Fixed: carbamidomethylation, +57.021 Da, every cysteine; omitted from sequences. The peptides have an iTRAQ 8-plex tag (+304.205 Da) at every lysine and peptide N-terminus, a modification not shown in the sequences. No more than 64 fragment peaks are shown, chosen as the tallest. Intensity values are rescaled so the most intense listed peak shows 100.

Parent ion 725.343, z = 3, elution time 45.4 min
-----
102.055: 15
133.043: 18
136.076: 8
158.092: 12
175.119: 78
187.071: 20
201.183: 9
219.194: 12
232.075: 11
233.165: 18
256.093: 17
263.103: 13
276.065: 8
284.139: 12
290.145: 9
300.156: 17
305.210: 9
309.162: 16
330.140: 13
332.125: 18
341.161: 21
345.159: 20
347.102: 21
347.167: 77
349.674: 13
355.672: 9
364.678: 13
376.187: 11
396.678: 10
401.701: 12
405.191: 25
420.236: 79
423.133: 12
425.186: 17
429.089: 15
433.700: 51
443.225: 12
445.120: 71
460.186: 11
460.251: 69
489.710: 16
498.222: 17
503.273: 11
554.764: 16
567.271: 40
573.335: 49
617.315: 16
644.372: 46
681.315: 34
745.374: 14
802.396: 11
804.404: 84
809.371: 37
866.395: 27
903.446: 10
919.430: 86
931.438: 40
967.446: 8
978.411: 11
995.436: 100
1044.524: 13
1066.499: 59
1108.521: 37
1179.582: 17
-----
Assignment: DM(+15.99)NQGELFDCALLGDR [very high, 99%]
Modified residues: oxidation on M2; Elemental formula: C83[13C]7H144N25[15N]O32S2; Calculated mass: 2173.0087 Da; Matched intensity: 75%; Backbone bonds with an ion: 15 of 15; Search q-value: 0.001; From protein: Deubiquitinating protein VCPIP1 (Vcpip1, Q8CF97); Protein positions: 150-165; Order not fixed by the main ion series: none
Peak identities:
ion	m/z
y(1)	175.119
y(2)	290.145
y(3)	347.167
y(4)	460.251
y(5)	573.335
y(6)	644.372
y(7)	804.404
y(8)	919.430
y(9)	1066.499
y(10)	1179.582
b(1)	420.236
b(2)	567.271
b(3)	681.315
b(4)	809.371
b(5)	866.395
b(6)	995.436
b(7)	1108.521
y(1)-17	158.092
y(3)-17	330.140
y(4)-17	443.225
b(2)-64	503.273
b(3)-64	617.315
b(4)-64	745.374
b(5)-64	802.396
b(6)-64	931.438
b(6)-17	978.411
b(7)-64	1044.524
a(6)	967.446
GE internal	187.071
CA internal	232.075
FD internal	263.103
DC internal	276.065
GEL internal	300.156
CAL internal	345.159
DCA internal	347.102
LFD internal	376.187
FDC internal	423.133
DCAL internal	460.186
E immonium	102.055
C(cam) immonium	133.043
intact tag	305.210

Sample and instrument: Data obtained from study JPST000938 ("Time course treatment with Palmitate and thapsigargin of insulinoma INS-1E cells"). Material from Rattus rattus was analysed. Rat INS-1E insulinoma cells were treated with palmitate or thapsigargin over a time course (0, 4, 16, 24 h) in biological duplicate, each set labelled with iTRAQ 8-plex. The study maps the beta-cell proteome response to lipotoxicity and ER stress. The sample: material: INS-1E insulinoma cells; strain: INS-1E. Cleaved with trypsin. Recorded with HCD fragmentation (instrument: LTQ Orbitrap Velos).